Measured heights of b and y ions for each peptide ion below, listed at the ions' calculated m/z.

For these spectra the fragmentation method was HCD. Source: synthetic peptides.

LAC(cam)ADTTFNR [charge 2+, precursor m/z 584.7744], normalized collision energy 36
753.353   100 <y6>
638.326   95 <y5>
824.390   94 <y7>
984.420   70 <y8>
1055.458   33 <y9>
537.278   28 <y4>
185.128   27 <b2>
175.119   23 <y1>
345.159   19 <b3>
436.230   17 <y3>
289.162   10 <y2>
492.714   4 <y8^2>

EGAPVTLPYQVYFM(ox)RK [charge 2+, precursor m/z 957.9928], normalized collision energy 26
1247.624   100 <y9>
829.442   66 <y13^2>
668.361   28 <b7>
454.230   15 <b5>
1360.708   12 <y10>
731.382   11 <y11^2>
760.381   11 <y5>
1461.756   10 <y11>
864.961   9 <y14^2>
555.277   8 <b6>
624.316   8 <y9^2>
597.318   7 <y4>
893.471   5 <y15^2>
859.449   4 <y6>
258.108   2 <b3>
355.161   2 <b4>
450.249   2 <y3>
680.858   2 <y10^2>
987.508   2 <y7>
187.071   1 <b2>

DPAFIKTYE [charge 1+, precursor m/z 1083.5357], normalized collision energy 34
284.124   100 <b3>
431.193   91 <b4>
540.266   35 <y4>
544.277   30 <b5>
213.087   15 <b2>
773.419   14 <b7>
653.350   10 <y5>
968.509   7 <y8>
311.124   6 <y2>
412.171   3 <y3>
672.372   3 <b6>
800.419   3 <y6>
936.483   2 <b8>

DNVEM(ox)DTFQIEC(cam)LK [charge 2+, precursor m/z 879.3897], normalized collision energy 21
549.270   100 <y4>
230.077   84 <b2>
1429.634   67 <y11>
1300.591   63 <y10>
662.354   54 <y5>
420.228   53 <y3>
1153.556   52 <y9>
329.146   51 <b3>
764.855   47 <y12^2>
790.413   46 <y6>
937.481   44 <y7>
715.321   42 <y11^2>
458.188   34 <b4>
1209.509   31 <b10>
1038.529   30 <y8>
147.113   23 <y1>
605.224   22 <b5>
821.298   20 <b7>
1096.425   19 <b9>
260.197   18 <y2>
720.250   15 <b6>
968.367   15 <b8>
1338.552   12 <b11>
650.799   10 <y10^2>
1611.667   6 <b13>
821.876   5 <y13^2>
1498.583   5 <b12>
1528.702   4 <y12>

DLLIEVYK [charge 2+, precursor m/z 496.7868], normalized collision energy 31
764.455   100 <y6>
651.371   73 <y5>
229.118   57 <b2>
538.287   31 <y4>
310.176   27 <y2>
342.202   23 <b3>
409.245   15 <y3>
147.113   10 <y1>
455.286   9 <b4>
382.731   4 <y6^2>

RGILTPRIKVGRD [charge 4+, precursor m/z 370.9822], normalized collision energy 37
327.214   100 <b3>
470.788   94 <y8^2>
440.298   56 <b4>
347.167   42 <y3>
214.130   31 <b2>
446.236   26 <y4>
521.312   16 <y9^2>
687.415   15 <y6>
574.331   11 <y5>
518.343   7 <b9^2>
397.753   6 <b7^2>
422.262   6 <y7^2>
577.854   5 <y10^2>
314.194   3 <y8^3>
423.266   3 <y11^3>
541.346   3 <b5>
290.146   2 <y2>
134.045   1 <y1>
271.176   1 <b5^2>
596.388   1 <b11^2>
634.396   1 <y11^2>

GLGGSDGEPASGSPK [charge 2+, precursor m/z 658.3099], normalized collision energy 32
643.341   100 <y7>
829.405   33 <y9>
1145.507   32 <y13>
944.432   21 <y10>
171.113   20 <b2>
244.166   18 <y2>
1031.464   13 <y11>
1088.485   10 <y12>
475.251   9 <y5>
228.134   8 <b3>
772.384   7 <y8>
388.219   5 <y4>
285.156   4 <b4>
322.174   4 <y7^2>
331.198   4 <y3>
673.279   4 <b8>
147.113   3 <y1>
372.188   3 <b5>
546.288   3 <y6>
573.257   3 <y13^2>
487.215   2 <b6>
516.236   1 <y11^2>
629.799   1 <y14^2>
1072.454   1 <b13>

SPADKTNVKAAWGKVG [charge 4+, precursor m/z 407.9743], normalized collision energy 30
482.268   100 <y14^3>
360.224   71 <y4>
546.303   45 <y5>
175.108   34 <y2>
515.296   32 <y10^2>
688.378   32 <y7>
185.092   29 <b2>
514.619   29 <y15^3>
458.589   21 <y13^3>
565.819   21 <y11^2>
617.341   21 <y6>
420.247   18 <y12^3>
629.867   16 <y12^2>
303.203   13 <y3>
273.655   11 <y5^2>
408.740   11 <y8^2>
458.274   11 <y9^2>
687.380   11 <y13^2>
722.899   11 <y14^2>
309.174   8 <y6^2>
816.473   8 <y8>
256.129   5 <b3>
371.156   3 <b4>

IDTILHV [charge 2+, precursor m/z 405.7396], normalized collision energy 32
255.145   100 <y2>
368.229   31 <y3>
697.388   27 <y6>
582.361   17 <y5>
229.118   16 <b2>
330.166   15 <b3>
443.250   6 <b4>
481.313   5 <y4>
118.086   2 <y1>